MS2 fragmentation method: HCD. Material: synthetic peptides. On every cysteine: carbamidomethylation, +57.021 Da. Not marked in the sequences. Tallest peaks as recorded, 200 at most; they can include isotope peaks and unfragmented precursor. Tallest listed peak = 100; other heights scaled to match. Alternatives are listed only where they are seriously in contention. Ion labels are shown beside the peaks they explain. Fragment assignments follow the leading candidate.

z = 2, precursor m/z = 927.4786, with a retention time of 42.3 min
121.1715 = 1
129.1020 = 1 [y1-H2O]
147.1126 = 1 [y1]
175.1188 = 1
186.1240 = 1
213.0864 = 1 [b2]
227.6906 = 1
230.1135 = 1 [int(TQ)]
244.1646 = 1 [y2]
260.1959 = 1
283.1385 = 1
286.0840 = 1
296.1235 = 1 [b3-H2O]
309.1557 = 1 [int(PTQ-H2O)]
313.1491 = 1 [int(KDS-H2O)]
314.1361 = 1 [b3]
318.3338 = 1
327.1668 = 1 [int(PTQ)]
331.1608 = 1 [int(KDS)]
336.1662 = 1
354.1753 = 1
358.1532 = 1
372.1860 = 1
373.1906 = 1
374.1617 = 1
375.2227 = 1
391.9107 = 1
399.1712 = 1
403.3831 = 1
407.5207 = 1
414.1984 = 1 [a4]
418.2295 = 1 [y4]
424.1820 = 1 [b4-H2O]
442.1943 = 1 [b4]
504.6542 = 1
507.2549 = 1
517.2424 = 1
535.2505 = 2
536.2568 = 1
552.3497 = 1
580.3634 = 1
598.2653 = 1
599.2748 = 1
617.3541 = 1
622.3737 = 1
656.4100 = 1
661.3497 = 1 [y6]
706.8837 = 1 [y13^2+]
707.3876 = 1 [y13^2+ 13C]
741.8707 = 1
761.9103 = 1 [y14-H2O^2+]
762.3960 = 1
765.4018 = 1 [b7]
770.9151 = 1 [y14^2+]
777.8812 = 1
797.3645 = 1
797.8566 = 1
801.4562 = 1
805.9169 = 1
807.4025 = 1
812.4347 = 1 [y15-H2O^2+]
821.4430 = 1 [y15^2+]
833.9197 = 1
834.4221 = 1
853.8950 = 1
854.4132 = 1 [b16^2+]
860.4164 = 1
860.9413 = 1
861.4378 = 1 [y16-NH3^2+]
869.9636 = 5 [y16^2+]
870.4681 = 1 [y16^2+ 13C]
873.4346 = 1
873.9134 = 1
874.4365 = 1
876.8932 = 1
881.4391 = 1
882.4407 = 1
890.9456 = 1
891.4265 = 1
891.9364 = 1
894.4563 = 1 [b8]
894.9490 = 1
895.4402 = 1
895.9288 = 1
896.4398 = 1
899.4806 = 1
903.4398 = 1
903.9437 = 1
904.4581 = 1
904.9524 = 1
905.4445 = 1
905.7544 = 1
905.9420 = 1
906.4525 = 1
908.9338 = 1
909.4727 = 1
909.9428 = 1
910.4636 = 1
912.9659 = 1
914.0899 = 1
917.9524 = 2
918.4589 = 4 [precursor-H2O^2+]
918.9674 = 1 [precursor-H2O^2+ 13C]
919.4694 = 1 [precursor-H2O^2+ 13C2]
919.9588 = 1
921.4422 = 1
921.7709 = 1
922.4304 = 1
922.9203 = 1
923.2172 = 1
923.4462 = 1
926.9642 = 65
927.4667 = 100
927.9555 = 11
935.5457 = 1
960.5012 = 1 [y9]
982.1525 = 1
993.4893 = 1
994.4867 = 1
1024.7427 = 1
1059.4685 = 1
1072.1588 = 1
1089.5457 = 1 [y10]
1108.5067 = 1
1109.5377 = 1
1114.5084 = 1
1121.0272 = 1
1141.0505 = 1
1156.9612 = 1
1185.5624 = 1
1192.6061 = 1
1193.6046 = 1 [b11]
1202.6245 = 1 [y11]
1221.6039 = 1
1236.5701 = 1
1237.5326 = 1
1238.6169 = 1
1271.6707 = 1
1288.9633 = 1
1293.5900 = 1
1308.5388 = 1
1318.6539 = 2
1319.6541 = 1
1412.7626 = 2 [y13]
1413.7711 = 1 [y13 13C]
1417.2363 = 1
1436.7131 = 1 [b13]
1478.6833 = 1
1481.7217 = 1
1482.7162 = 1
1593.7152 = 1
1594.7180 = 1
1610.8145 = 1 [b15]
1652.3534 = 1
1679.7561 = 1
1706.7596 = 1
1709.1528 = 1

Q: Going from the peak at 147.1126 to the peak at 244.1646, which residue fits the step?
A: The residue matching the gap of 97.0520 is proline (P), residue mass 97.0528.

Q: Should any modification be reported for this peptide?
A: No.

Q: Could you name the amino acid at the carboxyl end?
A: Lysine (K).

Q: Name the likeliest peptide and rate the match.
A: DPTQPILEALDKDSSPK - 0.99

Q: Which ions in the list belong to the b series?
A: b2, b3, b4, b7, b8, b11, b13, b15 and b16.